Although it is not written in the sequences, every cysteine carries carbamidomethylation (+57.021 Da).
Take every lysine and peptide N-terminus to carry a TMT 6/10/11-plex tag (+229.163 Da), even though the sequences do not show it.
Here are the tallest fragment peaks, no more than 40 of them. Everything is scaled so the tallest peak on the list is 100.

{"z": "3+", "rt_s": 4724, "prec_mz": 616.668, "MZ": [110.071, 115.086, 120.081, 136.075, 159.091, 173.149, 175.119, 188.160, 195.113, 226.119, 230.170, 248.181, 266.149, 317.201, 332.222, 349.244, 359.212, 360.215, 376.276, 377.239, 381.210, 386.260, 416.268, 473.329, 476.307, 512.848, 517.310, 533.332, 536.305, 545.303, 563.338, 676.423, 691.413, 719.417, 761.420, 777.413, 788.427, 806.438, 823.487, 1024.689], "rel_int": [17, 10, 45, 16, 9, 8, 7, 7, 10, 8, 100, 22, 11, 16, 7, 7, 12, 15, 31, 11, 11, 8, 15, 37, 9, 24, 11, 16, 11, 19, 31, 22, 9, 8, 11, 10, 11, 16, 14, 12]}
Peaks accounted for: y1 +K (376.276), y2 +C (536.305), y4 +PQ (761.420), y4++ (381.210), b1 +F (377.239), b2 +V (476.307), b3 +G (533.332), b4 +W (719.417), b5 +S (806.438), b5-H2O (788.427), a1 (349.244), a4 (691.413), PAP internal (266.149), imm. F (120.081), imm. W (159.091), cleaved tag (230.170)
ID: FVGWSP(ox)PAPQCK
Posterior probability: 0.35
Competing matches: FVGWSPP(ox)APQCK 0.35; FVGWSPPAP(ox)QCK 0.05
Measured neutral mass: 1846.982 Da

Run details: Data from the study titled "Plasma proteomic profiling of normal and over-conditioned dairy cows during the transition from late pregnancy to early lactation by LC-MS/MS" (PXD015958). Taxon: Bos taurus. Recorded for this sample: strain: Holstein; material: blood plasma. Proteolytic enzyme: trypsin. Data acquired on Q Exactive Plus.